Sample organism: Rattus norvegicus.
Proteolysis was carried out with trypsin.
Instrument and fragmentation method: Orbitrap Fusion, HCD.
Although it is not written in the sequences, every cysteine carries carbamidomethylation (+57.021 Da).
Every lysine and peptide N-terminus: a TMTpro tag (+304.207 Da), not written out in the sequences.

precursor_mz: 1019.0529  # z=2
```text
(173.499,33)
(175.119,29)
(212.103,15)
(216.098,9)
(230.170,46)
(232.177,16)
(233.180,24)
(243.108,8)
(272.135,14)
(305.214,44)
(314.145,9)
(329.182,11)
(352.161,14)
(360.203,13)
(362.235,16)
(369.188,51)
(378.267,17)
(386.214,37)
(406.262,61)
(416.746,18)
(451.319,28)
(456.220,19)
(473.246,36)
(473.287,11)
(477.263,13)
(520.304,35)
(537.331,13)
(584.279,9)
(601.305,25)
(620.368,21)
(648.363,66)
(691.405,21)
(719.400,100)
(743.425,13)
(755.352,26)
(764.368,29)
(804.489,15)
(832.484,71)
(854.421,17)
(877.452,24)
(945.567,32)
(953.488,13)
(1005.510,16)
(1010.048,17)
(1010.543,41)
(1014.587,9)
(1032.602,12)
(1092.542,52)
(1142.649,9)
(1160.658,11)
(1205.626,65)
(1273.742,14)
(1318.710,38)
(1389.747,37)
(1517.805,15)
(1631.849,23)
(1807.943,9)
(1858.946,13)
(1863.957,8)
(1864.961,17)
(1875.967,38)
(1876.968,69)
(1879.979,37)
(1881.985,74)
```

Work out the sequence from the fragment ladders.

With a charge of 2+, the precursor at m/z 1019.0529 amounts to 2036.091 Da as a neutral molecule.

We read the y series from the C-terminus, starting from water plus a proton (19.018):
y1 175.119: +156.101 = R
y3 386.214: +211.095 = a gap (could be N + P, in either order)
y4 473.246: +87.032 = S
y5 601.305: +128.059 = Q
y6 764.368: +163.063 = Y
y7 877.452: +113.084 = L/I
y8 1005.510: +128.058 = Q
y9 1092.542: +87.032 = S
y10 1205.626: +113.084 = L/I
y11 1318.710: +113.084 = L/I
y12 1389.747: +71.037 = A
y13 1517.805: +128.058 = Q
y14 1631.849: +114.044 = N
Step from the final y ion to the whole peptide (MH+): 405.25 = T with the terminal +304.21

Take a proton (1.007) as the start and read the b series from the N-terminus:
b1 406.262: +405.255 = T with the terminal +304.21
b2 520.304: +114.042 = N
b3 648.363: +128.059 = Q
b4 719.400: +71.037 = A
b5 832.484: +113.084 = L/I
b6 945.567: +113.083 = L/I
b7 1032.602: +87.035 = S
b8 1160.658: +128.056 = Q
b9 1273.742: +113.084 = L/I

So far the sequence reads TNQALLSQLYQS<gap 211.095>R, with masses in place of the unread parts. Mass does not tell L from I, so L stands for either.

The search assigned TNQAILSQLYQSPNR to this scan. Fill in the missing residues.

Gap 211.095 -> PN (211.096)
Whole peptide: calculated 2036.098 Da, measured 2036.091.

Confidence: very high
Peak labels: y1 175.119, internal-PN 212.103, internal-SQ 216.098, internal-NQ 243.108, y2-NH3 272.135, whole tag 305.214, internal-NQA 314.145, internal-LSQ 329.182, y3-NH3 369.188, a1 378.267, y3 386.214, b1 406.262, y4-NH3 456.220, y4 473.246, b2 520.304, y5-NH3 584.279, y5 601.305, a3 620.368, b3 648.363, a4 691.405, b4 719.400, y6 764.368, a5 804.489, b5 832.484, y7 877.452, b6 945.567, y8 1005.510, precursor-H2O^2 1010.048, precursor-NH3^2 1010.543, b7-H2O 1014.587, b7 1032.602, y9 1092.542, b8-H2O 1142.649, b8 1160.658, y10 1205.626, b9 1273.742, y11 1318.710, y12 1389.747, y13 1517.805, y14 1631.849